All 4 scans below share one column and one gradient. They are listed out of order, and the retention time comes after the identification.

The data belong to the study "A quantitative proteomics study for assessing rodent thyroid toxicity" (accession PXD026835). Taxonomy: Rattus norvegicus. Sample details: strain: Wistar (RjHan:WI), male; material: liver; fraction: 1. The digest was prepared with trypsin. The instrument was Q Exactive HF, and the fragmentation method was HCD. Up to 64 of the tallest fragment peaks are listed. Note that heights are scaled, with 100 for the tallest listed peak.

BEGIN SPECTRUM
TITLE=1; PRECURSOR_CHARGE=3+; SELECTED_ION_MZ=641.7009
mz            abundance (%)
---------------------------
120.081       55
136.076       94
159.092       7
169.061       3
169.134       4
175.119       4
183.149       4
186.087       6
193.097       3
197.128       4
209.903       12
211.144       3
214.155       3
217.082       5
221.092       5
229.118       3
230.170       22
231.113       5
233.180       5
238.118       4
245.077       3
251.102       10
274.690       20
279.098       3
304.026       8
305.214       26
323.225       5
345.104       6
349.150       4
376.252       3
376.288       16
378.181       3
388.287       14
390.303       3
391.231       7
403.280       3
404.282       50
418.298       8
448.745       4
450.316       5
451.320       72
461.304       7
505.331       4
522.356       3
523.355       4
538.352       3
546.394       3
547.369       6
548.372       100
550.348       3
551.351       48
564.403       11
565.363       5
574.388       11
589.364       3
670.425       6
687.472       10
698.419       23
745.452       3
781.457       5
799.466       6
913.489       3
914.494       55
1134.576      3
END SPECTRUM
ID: [TMTpro]-VFFTDYGQIPK[TMTpro], firm, 99%
Identified fragments: immonium F at 120.081, immonium Y at 136.076, int. IP-CO at 183.149, int. GQ at 186.087, int. YG-CO at 193.097, int. IP at 211.144, int. TD at 217.082, int. YG at 221.092, int. DY-CO at 251.102, y2^2 at 274.690, int. DY at 279.098, tag ion at 305.214, int. YGQ at 349.150, a1 at 376.288, b1 at 404.282, y1 at 451.320, a2 at 523.355, y2 at 548.372, b2 at 551.351, a3 at 670.425, b3 at 698.419, b4-H2O at 781.457, b4 at 799.466, b5 at 914.494, b7 at 1134.576
Elution time: 94.3 minutes

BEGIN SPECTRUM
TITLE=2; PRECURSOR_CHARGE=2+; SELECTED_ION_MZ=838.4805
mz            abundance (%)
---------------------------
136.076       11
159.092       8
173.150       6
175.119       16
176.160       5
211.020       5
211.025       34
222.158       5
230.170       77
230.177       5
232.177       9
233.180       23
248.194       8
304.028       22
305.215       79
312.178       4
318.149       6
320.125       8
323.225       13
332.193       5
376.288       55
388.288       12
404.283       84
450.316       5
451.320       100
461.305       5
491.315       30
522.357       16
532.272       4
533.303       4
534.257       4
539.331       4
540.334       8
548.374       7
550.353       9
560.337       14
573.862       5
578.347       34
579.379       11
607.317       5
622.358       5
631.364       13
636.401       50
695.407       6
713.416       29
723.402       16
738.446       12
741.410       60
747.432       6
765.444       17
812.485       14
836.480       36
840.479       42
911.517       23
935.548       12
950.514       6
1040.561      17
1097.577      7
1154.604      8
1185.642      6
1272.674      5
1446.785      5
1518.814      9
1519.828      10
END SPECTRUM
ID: [TMTpro]-VSSYVAEGGAK[TMTpro], firm, 99%
Identified fragments: immonium Y at 136.076, tag ion at 305.215, a1 at 376.288, b1 at 404.283, y1 at 451.320, b2 at 491.315, y2 at 522.357, a3 at 550.353, b3-H2O at 560.337, b3 at 578.347, y3 at 579.379, y4 at 636.401, a4 at 713.416, b4-H2O at 723.402, b4 at 741.410, y5-H2O at 747.432, y5 at 765.444, a5 at 812.485, y6 at 836.480, b5 at 840.479, b6 at 911.517, y7 at 935.548, b7 at 1040.561, b8 at 1097.577, b9 at 1154.604, y9 at 1185.642, y10 at 1272.674
Elution time: 57.4 minutes

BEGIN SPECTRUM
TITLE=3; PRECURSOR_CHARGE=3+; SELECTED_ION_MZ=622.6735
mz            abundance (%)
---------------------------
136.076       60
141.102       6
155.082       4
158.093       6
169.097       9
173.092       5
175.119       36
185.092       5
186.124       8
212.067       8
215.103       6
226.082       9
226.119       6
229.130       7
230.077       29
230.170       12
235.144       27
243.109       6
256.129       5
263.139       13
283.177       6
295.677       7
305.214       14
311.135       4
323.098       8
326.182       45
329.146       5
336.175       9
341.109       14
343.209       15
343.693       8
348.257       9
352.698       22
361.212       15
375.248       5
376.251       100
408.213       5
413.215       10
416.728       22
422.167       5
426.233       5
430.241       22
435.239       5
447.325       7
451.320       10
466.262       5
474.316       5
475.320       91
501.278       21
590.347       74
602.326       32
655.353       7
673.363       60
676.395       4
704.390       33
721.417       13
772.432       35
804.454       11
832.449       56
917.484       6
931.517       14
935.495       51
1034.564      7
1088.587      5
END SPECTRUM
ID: [TMTpro]-AVDNQVYVATASPAR, firm, 99%
Identified fragments: immonium Y at 136.076, int. PA-CO at 141.102, int. AT-H2O at 155.082, y1-NH3 at 158.093, int. PA at 169.097, int. AT at 173.092, y1 at 175.119, int. SP at 185.092, int. VD at 215.103, y2-NH3 at 229.130, int. DN at 230.077, int. VY-CO at 235.144, int. NQ at 243.109, int. ASP at 256.129, int. VY at 263.139, tag ion at 305.214, y3-NH3 at 326.182, int. VDN at 329.146, y3 at 343.209, a1 at 348.257, b1 at 376.251, y4-NH3 at 413.215, y4 at 430.241, a2 at 447.325, b2 at 475.320, y5 at 501.278, b3 at 590.347, y6 at 602.326, y7-H2O at 655.353, y7 at 673.363, a4 at 676.395, b4 at 704.390, y8 at 772.432, a5 at 804.454, b5 at 832.449, y9-H2O at 917.484, b6 at 931.517, y9 at 935.495, y10 at 1034.564
Elution time: 55.8 minutes

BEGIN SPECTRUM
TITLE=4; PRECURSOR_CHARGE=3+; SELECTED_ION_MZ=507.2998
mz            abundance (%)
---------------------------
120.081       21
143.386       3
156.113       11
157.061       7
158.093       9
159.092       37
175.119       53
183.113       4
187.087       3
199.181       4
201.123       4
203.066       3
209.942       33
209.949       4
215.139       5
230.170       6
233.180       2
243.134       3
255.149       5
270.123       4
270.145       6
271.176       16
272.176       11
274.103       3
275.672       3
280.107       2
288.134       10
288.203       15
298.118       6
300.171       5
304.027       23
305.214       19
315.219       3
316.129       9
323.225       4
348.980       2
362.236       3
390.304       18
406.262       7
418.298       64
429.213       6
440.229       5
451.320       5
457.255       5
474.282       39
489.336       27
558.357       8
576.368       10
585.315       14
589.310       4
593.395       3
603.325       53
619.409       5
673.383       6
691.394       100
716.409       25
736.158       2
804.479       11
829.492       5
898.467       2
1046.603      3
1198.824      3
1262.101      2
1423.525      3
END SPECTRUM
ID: [TMTpro]-LASDLLEWIR, firm, 99%
Identified fragments: y1-NH3 at 158.093, immonium W at 159.092, y1 at 175.119, int. SD at 203.066, int. LE-CO at 215.139, int. LE at 243.134, y2-NH3 at 271.176, int. WI-CO at 272.176, int. ASD at 274.103, int. EW-CO at 288.134, y2 at 288.203, int. EW-H2O at 298.118, int. WI at 300.171, tag ion at 305.214, int. EW at 316.129, a1 at 390.304, b1 at 418.298, int. LEW at 429.213, y3-NH3 at 457.255, y3 at 474.282, b2 at 489.336, b3-H2O at 558.357, b3 at 576.368, y4-H2O at 585.315, y4 at 603.325, b4-H2O at 673.383, b4 at 691.394, y5 at 716.409, b5 at 804.479, y6 at 829.492, b7 at 1046.603
Elution time: 114.4 minutes